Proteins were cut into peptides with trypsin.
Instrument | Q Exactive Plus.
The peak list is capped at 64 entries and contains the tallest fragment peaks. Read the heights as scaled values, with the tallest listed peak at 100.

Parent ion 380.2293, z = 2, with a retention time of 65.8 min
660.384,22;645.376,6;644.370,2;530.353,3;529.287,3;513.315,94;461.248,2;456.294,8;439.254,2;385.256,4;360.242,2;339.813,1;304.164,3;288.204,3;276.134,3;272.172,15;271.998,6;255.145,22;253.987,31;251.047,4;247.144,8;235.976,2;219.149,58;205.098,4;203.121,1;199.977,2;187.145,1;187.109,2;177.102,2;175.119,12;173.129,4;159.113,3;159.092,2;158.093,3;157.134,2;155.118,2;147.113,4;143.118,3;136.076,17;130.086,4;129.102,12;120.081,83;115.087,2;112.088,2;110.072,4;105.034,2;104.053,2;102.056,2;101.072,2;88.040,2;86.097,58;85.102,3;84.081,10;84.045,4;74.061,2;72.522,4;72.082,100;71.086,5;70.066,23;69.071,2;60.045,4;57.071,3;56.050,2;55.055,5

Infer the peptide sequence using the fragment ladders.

The 2+ precursor at m/z 380.2293 corresponds to a neutral mass of 758.444 Da.

The y ions, taken from the C-terminus, build up from water plus a proton (19.018):
y1 175.119: +156.101 = R
y2 272.172: +97.053 = P
y3 385.256: +113.084 = L/I
y4 456.294: +71.038 = A
y5 513.315: +57.021 = G
y6 660.384: +147.069 = F
The gap from the last y ion to the whole peptide (MH+) is 99.07, which corresponds to V

b ions in order from the N-terminus, measured from a proton (1.007):
b2 247.144: +246.137 = tentatively F + V, order unknown
b3 304.164: +57.020 = G

The matching peptide is VFGAIPR; 758.444 Da is its calculated mass. Note that the steps do not separate L from I.

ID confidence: secure, 99%
Peak labels:
mz,ion
72.082,imm(V)
513.315,y5
120.081,imm(F)
86.097,imm(L/I)
219.149,a2
70.066,imm(P)
660.384,y6
255.145,y2-17
272.172,y2
175.119,y1
247.144,b2
456.294,y4
385.256,y3
205.098,internal FG
276.134,internal FGA
304.164,b3
158.093,y1-17
112.088,imm(R-17)
177.102,internal FG-28